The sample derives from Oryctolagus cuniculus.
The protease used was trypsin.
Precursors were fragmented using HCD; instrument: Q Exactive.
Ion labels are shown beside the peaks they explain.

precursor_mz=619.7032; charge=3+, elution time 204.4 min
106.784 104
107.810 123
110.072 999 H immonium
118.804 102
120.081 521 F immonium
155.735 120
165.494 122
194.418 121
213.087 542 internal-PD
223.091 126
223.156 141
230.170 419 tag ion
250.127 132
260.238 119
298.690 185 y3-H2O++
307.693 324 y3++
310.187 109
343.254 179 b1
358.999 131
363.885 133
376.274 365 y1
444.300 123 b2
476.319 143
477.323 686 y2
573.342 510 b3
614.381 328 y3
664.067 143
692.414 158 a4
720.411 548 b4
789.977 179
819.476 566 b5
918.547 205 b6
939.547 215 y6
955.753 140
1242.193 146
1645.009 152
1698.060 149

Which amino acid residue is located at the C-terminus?
K (lysine).

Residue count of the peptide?
A total of 12 residues.

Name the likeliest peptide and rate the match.
[TMT6plex]-ITEFVVPDLHTK[TMT6plex], 99%

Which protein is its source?
Titin (Q28733), residues 2662 to 2673; number of other genes with the same peptide: 1.

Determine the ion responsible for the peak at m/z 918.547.
m/z 918.547 is due to b6, that is, the first 6 residues (ITEFVV), charge 1+.